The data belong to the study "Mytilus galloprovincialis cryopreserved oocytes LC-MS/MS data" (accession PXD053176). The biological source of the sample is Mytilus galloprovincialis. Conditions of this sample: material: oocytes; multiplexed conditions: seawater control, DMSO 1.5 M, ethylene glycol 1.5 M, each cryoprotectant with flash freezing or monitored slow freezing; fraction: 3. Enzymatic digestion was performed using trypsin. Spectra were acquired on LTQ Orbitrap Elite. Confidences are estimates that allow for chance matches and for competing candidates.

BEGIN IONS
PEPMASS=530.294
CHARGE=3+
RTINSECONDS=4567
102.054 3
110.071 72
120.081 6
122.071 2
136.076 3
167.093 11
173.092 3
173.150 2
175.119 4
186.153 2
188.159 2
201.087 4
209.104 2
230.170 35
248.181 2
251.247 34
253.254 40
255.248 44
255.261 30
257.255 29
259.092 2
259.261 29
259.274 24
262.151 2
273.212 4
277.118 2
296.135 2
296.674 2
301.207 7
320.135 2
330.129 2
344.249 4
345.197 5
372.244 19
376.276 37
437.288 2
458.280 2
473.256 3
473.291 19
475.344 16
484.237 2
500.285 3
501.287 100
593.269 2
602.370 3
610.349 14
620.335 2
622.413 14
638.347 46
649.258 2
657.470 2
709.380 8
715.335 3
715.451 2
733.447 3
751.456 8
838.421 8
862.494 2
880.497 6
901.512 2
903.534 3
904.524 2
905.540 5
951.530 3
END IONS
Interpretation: [+229.1629]-AAEHAEEFVK[+229.1629] - 99%
Modified residues: a TMT 6/10/11-plex tag on the N-terminus and a TMT 6/10/11-plex tag on K10
Chemical formula: C66[13C]8H115N15[15N]2O21
Explained intensity: 60%
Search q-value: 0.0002
Taxon: Mytilus galloprovincialis
Observed mass: 1587.860 Da
Annotation:
  376.276 y1
  475.344 y2
  622.413 y3
  751.456 y4
  880.497 y5
  951.530 y6
  301.207 b1
  372.244 b2
  501.287 b3
  638.347 b4
  709.380 b5
  838.421 b6
  484.237 b7++
  733.447 y4-H2O
  862.494 y5-H2O
  620.335 b4-H2O
  273.212 a1
  344.249 a2
  473.291 a3
  610.349 a4
  173.092 internal AE-CO
  201.087 internal AE
  209.104 internal HA
  259.092 internal EE
  277.118 internal EF
  330.129 internal AEE
  102.054 imm. E
  110.071 imm. H
  120.081 imm. F
  230.170 cleaved tag